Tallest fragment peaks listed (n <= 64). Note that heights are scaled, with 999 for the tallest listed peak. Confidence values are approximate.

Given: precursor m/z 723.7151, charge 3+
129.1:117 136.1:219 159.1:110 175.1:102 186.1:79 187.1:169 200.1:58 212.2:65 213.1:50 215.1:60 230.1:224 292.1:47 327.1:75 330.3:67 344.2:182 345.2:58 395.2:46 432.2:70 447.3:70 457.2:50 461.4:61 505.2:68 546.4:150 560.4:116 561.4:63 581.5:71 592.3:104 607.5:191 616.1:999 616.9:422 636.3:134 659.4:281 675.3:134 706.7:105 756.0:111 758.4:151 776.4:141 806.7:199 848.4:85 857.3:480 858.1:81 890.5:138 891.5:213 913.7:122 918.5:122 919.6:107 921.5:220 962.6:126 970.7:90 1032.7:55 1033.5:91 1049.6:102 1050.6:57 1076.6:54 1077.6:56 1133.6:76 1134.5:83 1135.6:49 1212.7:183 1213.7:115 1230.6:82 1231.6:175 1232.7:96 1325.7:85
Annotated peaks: 175.1 -> y1; 432.2 -> y3; 546.4 -> y4; 659.4 -> y5; 758.4 -> y6; 921.5 -> y7; 461.4 -> y7^2+; 1049.6 -> y8; 1212.7 -> y9; 1325.7 -> y10; 806.7 -> y13^2+; 857.3 -> y14^2+; 913.7 -> y15^2+; 970.7 -> y16^2+; 230.1 -> b2; 344.2 -> b3; 457.2 -> b4; 706.7 -> b12^2+; 212.2 -> b2-H2O; 327.1 -> b3-NH3; 1230.6 -> b11-H2O; 1231.6 -> b11-NH3; 616.1 -> b11-H2O^2+; 756.0 -> b13^2+ or y12^2+; 136.1 -> Imm-Y; 1050.6 -> y8 13C; 1213.7 -> y9 13C; 1232.7 -> b11-NH3 13C
Candidates, best first:
1. DNNLTTGKIYQYVINKER (confidence 0.99)
Calculated mass: 2168.1226 Da
Mass error: +0.4 ppm
Bond coverage: 13 of 17
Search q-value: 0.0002
Protein match: CTP synthase 1 (CTPS1, P17812)
Residues: 85-102
Protein's organism: Homo sapiens
Observed mass: 2168.123 Da

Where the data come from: The biological material was derived from Homo sapiens. Digest: trypsin. The mass spectrometer used was Orbitrap Fusion, with HCD as the fragmentation method. Expect fragment mass errors of up to 0.5 m/z.